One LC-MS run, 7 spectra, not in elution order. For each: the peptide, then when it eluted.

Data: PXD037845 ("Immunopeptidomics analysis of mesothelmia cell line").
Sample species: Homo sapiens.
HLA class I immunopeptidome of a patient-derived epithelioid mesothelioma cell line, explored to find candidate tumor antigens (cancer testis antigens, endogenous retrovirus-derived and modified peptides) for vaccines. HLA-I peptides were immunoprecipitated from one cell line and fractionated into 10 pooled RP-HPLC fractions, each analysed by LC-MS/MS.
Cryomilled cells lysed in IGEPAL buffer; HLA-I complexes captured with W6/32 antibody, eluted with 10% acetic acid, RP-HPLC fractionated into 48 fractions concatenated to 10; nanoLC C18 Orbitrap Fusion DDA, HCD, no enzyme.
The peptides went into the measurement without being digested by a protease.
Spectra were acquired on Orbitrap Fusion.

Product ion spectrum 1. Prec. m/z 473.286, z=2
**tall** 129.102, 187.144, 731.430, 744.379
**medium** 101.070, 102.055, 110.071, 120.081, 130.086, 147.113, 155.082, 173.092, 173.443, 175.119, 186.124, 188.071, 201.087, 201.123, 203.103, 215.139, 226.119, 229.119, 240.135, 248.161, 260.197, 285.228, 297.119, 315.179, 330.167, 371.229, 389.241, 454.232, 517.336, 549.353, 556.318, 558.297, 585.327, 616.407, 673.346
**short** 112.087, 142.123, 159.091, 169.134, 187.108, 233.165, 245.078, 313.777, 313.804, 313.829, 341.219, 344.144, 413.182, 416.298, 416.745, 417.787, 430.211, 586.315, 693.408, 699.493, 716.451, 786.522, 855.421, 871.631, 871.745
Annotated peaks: y1 +K (147.113), y2 +L (260.197), y3 +E (389.241), y4 +K (517.336), y5 +V (616.407), y6 +D (731.430), b2 +TI (215.139), b3 +D (330.167), y1-H2O (129.102), y1-NH3 (130.086), y3-H2O (371.229), a2 (187.144), imm. E (102.055)
Best match: TIDVKELK
How sure: 0.99
tR = 29.9 min

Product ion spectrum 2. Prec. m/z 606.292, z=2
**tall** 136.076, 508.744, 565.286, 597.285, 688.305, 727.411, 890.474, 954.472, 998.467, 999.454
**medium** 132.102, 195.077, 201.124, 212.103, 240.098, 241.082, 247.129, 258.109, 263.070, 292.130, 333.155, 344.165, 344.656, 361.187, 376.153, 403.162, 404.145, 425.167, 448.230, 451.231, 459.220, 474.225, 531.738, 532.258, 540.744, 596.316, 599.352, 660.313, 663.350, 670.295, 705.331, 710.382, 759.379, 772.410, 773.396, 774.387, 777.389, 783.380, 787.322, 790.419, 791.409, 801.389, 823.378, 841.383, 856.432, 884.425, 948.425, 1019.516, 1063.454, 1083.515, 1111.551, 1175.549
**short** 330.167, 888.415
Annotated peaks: y1 +I (132.102), y2 +D (247.129), y5 +RLM(ox) (663.350), y6 +Q (791.409), y7 +Y (954.472), y8 +E (1083.515), b2 +QE (258.109), b5 +YQR (705.331), b8++ +LM(ox)D (540.744), y3-CH4SO (330.167), y3-H2O (376.153), y5-CH4SO (599.352), y6-CH4SO (727.411), y6-H2O (773.396), y6-NH3 (774.387), y7-CH4SO (890.474), y8-CH4SO (1019.516), b2-H2O (240.098), b2-NH3 (241.082), b3-H2O (403.162), b3-NH3 (404.145), b5-NH3 (688.305), b5-H2O++ (344.165), b5-NH3++ (344.656), b6-NH3 (801.389), b7-NH3 (948.425), b7-H2O++ (474.225), b8-NH3 (1063.454), b8-H2O++ (531.738), precursor-H2O++ (597.285), int. M(ox)D (263.070), int. YQ (292.130), int. YQR (448.230), int. RLM(ox)D (532.258), imm. Y (136.076)
Best match: QEYQRLM(ox)DI
How sure: 0.99
tR = 42.8 min

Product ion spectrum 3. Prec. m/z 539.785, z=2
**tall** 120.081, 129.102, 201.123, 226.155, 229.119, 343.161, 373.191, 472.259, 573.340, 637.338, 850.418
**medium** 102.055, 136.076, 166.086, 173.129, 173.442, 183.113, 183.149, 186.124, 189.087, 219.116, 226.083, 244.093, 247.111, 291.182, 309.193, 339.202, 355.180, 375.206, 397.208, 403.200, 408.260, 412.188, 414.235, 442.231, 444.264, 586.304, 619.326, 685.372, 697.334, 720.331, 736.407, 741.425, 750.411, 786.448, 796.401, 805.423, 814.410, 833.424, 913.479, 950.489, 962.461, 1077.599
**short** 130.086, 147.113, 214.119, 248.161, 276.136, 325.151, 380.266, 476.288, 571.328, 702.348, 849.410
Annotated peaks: y1 +F (166.086), y3 +M(ox)V (412.188), y5 +PK (637.338), y6 +V (736.407), b2 +VE (229.119), b3 +N (343.161), b4 +V (442.231), b7 +PKM(ox) (814.410), b8 +V (913.479), y4-CH4SO (476.288), y5-CH4SO (573.340), y7-CH4SO (786.448), y7-NH3 (833.424), y8-NH3 (962.461), b3-H2O (325.151), b7-CH4SO (750.411), b7-H2O (796.401), a2 (201.123), a4 (414.235), int. PKM(ox) (373.191), int. KM(ox)V (375.206), int. VPKM(ox) (472.259), imm. E (102.055), imm. F (120.081)
Best match: VENVPKM(ox)VF
How sure: 0.99
tR = 42.8 min

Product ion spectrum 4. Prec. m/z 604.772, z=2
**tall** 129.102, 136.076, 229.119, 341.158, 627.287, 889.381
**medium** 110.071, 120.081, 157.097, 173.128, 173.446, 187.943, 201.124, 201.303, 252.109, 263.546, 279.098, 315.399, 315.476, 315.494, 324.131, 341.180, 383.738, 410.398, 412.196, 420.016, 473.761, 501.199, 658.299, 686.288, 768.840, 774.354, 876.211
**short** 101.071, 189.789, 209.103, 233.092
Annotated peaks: y3 +HNA (341.158), y4 +A (412.196), y6 +SQ (627.287), y7 +F (774.354), y8 +D (889.381), b2 +GV (157.097), y3-NH3 (324.131), a2 (129.102), int. AH (209.103), int. HN (252.109), int. YD (279.098), imm. Q (101.071), imm. H (110.071), imm. F (120.081), imm. Y (136.076)
Best match: GVYDFSQAHNA
How sure: 0.99
tR = 41.3 min

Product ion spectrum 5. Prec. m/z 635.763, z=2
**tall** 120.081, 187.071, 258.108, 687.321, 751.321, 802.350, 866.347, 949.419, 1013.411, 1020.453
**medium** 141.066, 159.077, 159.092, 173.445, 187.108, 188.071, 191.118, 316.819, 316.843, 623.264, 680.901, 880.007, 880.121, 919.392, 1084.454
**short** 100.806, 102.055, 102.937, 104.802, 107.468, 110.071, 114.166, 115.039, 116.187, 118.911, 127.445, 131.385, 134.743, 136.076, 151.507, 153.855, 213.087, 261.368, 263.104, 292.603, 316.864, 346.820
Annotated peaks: y4 (623.264), y6 +GA (751.321), y7 +D (866.347), y8 +F (1013.411), y9 +A (1084.454), b2 +GE (187.071), b3 +A (258.108), b9 (919.392), y6-CH4SO (687.321), y7-CH4SO (802.350), y8-CH4SO (949.419), y9-CH4SO (1020.453), a2 (159.077), int. FD (263.104), imm. E (102.055), imm. F (120.081), imm. W (159.092)
Best match: GEAFDGARDM(ox)W
How sure: 0.99
tR = 49.5 min

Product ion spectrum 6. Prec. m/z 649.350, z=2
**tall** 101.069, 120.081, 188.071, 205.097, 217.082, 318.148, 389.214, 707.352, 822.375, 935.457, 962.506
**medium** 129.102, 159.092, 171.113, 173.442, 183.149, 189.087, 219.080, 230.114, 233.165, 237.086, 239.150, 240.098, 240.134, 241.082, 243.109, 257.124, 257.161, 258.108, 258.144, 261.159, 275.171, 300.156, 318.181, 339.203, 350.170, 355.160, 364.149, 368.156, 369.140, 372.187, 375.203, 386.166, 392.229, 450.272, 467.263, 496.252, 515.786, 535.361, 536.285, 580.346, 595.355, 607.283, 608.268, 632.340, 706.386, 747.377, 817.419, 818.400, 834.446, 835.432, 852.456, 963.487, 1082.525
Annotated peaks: y1 +W (205.097), y2 +L (318.181), b2 +QE (258.108), b3 +Q (386.166), b7 (852.456), b2-H2O (240.098), b2-NH3 (241.082), b3-H2O (368.156), b3-NH3 (369.140), b4-H2O (496.252), b6-H2O (706.386), b7-H2O (834.446), b7-NH3 (835.432), b8-H2O (962.506), b8-NH3 (963.487), a1 (101.069), a2 (230.114), int. PLQ (339.203), int. PLQQ (467.263), int. PLQQL (580.346), imm. W (159.092)
Best match: QEQKPLQQLW
How sure: 0.99
tR = 58.5 min

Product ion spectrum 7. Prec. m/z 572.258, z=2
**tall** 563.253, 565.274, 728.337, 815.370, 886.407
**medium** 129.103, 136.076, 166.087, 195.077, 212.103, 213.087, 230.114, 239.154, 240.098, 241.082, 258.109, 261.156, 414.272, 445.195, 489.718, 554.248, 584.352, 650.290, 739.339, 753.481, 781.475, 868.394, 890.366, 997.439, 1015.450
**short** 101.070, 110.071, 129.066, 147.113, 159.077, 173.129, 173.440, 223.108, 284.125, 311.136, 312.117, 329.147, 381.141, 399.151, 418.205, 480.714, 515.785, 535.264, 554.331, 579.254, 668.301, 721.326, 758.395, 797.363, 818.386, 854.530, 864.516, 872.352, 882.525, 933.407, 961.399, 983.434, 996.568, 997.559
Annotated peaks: y1 +F (166.087), y5 (565.274), y6 +Y (728.337), y7 +S (815.370), y8 +A (886.407), y9 +E (1015.450), b2 +QE (258.109), b3 +A (329.147), b9++ (489.718), y7-H2O (797.363), y8-H2O (868.394), y9-H2O (997.439), b2-H2O (240.098), b2-NH3 (241.082), b3-H2O (311.136), b3-NH3 (312.117), b4-NH3 (399.151), b8-NH3 (890.366), b8-H2O++ (445.195), b9-NH3 (961.399), b9-H2O++ (480.714), a1 (101.070), a2 (230.114), precursor-H2O++ (563.253), int. AS (159.077), imm. Y (136.076)
Best match: QEASYGRDAF
How sure: 0.99
tR = 34.4 min